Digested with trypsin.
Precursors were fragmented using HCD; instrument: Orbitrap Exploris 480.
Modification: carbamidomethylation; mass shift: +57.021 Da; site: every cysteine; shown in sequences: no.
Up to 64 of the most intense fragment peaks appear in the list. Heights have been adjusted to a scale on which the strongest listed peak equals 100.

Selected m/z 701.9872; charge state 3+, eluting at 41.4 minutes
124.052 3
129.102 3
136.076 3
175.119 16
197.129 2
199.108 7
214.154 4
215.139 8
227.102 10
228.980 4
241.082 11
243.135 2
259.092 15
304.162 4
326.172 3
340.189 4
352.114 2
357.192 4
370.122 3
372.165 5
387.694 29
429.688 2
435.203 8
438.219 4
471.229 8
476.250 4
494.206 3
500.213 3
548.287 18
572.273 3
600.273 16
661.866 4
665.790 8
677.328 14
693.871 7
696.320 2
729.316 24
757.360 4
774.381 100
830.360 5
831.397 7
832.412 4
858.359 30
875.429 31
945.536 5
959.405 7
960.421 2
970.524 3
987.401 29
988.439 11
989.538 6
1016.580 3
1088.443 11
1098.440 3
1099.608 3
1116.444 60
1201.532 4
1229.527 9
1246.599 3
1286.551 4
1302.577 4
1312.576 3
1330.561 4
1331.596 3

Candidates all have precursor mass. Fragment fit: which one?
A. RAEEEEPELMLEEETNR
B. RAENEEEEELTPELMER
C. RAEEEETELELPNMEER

Option B, RAENEEEEELTPELMER.

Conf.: 99%
Matched peaks:
175.119 y1
304.162 y2
435.203 y3
548.287 y4
677.328 y5
774.381 y6
387.694 y6^2+
875.429 y7
438.219 y7^2+
1246.599 y10
357.192 b3
471.229 b4
600.273 b5
729.316 b6
858.359 b7
987.401 b8
494.206 b8^2+
1116.444 b9
1229.527 b10
665.790 b11^2+
757.360 y6-NH3
1098.440 b9-H2O
1312.576 b11-H2O
830.360 a7
959.405 a8
1088.443 a9
1201.532 a10
197.129 int(LT-H2O)
199.108 int(TP)
215.139 int(LT)
227.102 int(PE)
241.082 int(EE-H2O)
243.135 int(EL)
259.092 int(EE)
340.189 int(PEL)